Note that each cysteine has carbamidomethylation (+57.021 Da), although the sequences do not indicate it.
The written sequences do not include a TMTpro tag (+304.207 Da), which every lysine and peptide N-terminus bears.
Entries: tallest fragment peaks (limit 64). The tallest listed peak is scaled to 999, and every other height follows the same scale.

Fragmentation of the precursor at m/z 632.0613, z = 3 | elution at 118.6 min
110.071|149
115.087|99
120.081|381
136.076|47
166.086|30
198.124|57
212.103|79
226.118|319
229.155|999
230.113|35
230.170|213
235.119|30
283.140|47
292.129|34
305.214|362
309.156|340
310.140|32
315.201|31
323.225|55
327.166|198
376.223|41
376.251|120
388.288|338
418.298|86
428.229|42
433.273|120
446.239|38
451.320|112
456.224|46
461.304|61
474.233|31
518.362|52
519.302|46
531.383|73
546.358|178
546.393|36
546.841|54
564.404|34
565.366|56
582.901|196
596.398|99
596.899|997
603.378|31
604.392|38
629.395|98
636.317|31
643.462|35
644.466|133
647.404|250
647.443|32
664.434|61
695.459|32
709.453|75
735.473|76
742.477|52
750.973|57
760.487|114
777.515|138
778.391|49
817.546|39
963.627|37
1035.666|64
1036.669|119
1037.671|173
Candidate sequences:
  AGLTLKPQTFPL | 99%
Chemical formula: C77[13C]14H150N16[15N]4O22
Monoisotopic mass: 1893.1585 Da
Precursor error: +1.9 ppm
Matched intensity: 62%
Cleavages seen: 9 of 11
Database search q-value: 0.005
Specificity: one end was not made by the enzyme
Assignments:
110.071|149 "unknown"
115.087|99 "unknown"
120.081|381 "imm F"
136.076|47 "unknown"
166.086|30 "unknown"
198.124|57 "internal PQ-CO"
212.103|79 "internal QT-H2O"
226.118|319 "internal PQ"
229.155|999 "y2"
230.113|35 "internal QT"
230.170|213 "unknown"
235.119|30 "unknown"
283.140|47 "unknown"
292.129|34 "unknown"
305.214|362 "cleaved tag"
309.156|340 "internal PQT-H2O"
310.140|32 "unknown"
315.201|31 "unknown"
323.225|55 "unknown"
327.166|198 "internal PQT"
376.223|41 "y3"
376.251|120 "b1"
388.288|338 "unknown"
418.298|86 "unknown"
428.229|42 "unknown"
433.273|120 "b2"
446.239|38 "unknown"
451.320|112 "unknown"
456.224|46 "unknown"
461.304|61 "unknown"
474.233|31 "internal PQTF"
518.362|52 "a3"
519.302|46 "unknown"
531.383|73 "unknown"
546.358|178 "b3"
546.393|36 "internal LK"
546.841|54 "unknown"
564.404|34 "unknown"
565.366|56 "unknown"
582.901|196 "unknown"
596.398|99 "unknown"
596.899|997 "b6(2+)"
603.378|31 "unknown"
604.392|38 "unknown"
629.395|98 "b4-H2O"
636.317|31 "unknown"
643.462|35 "unknown"
644.466|133 "unknown"
647.404|250 "b4"
647.443|32 "internal TLK"
664.434|61 "unknown"
695.459|32 "unknown"
709.453|75 "b8(2+)"
735.473|76 "unknown"
742.477|52 "b5-H2O"
750.973|57 "b9-H2O(2+)"
760.487|114 "b5"
777.515|138 "unknown"
778.391|49 "unknown"
817.546|39 "unknown"
963.627|37 "unknown"
1035.666|64 "unknown"
1036.669|119 "unknown"
1037.671|173 "unknown"

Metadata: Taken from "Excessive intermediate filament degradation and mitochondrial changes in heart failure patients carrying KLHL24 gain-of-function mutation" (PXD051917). The sample under study is from Homo sapiens. Peptides were produced with trypsin as the protease. Instrument = Orbitrap Exploris 480; fragmentation = HCD.